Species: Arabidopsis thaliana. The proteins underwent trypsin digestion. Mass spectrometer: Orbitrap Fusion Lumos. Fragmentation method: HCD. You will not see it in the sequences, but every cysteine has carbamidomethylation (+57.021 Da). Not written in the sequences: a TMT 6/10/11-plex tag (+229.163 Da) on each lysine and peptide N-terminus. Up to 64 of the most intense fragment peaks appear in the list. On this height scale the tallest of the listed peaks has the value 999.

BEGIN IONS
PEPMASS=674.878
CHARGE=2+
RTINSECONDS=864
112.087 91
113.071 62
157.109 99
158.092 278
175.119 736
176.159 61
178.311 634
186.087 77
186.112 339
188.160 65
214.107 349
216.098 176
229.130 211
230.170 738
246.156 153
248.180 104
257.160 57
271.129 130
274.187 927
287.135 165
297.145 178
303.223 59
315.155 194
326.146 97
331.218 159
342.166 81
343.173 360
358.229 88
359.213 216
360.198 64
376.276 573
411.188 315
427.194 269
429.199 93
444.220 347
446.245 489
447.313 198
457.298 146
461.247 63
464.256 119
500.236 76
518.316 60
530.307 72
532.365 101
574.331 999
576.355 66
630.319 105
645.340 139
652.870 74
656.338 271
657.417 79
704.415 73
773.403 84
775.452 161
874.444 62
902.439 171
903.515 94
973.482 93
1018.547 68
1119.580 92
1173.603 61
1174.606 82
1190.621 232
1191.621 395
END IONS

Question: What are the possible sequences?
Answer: TDQAQEAK
ID confidence: 0.99
Alternatives: nothing close

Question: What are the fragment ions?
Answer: 230.170 [tag ion], 303.223 [a1], 331.218 [b1], 376.276 [y1], 446.245 [b2], 447.313 [y2], 576.355 [y3], 645.340 [b4], 704.415 [y4], 773.403 [b5], 775.452 [y5], 874.444 [a6], 902.439 [b6], 903.515 [y6], 973.482 [b7], 1018.547 [y7]

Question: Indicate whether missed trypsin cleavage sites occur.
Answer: None were missed.